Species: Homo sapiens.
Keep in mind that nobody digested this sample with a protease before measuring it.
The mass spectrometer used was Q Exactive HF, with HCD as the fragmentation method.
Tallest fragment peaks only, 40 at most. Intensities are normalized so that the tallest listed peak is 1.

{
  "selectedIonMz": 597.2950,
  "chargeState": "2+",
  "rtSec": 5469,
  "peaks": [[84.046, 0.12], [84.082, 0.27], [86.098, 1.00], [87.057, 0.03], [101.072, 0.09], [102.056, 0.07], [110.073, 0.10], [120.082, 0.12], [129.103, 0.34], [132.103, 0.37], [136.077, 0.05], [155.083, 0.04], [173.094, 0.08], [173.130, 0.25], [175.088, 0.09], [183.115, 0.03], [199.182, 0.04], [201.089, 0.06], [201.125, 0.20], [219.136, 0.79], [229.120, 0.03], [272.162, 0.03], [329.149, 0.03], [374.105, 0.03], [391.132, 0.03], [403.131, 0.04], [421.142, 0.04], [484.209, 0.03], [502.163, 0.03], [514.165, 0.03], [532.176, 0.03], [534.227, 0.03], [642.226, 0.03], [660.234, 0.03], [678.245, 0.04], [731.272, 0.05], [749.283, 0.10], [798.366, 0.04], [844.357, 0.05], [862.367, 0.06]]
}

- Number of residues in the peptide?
  11 residues in total.

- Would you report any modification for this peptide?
  Yes. Modification(s): oxidation on M5.

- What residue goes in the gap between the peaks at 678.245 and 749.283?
  The spacing of 71.038 matches alanine (A), whose residue mass is 71.037.

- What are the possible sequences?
  AEQDM[Oxidation]SALISL [confident, 99%]

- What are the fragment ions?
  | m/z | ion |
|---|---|
| 84.046 | imm. E-H2O |
| 86.098 | imm. L/I |
| 101.072 | imm. Q |
| 102.056 | imm. E |
| 132.103 | y1 |
| 173.094 | a2 |
| 201.089 | b2 |
| 201.125 | y2-H2O |
| 219.136 | y2 |
| 272.162 | SAL internal |
| 329.149 | b3 |
| 391.132 | QDM[Oxidation] internal |
| 421.142 | DM[Oxidation]SA internal |
| 660.234 | b6-H2O |
| 678.245 | b6 |
| 731.272 | b7-H2O |
| 749.283 | b7 |
| 798.366 | b8-CH4SO |
| 844.357 | b8-H2O |
| 862.367 | b8 |

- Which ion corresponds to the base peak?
  m/z 86.098 represents imm. L/I, namely the immonium ion of leucine or isoleucine.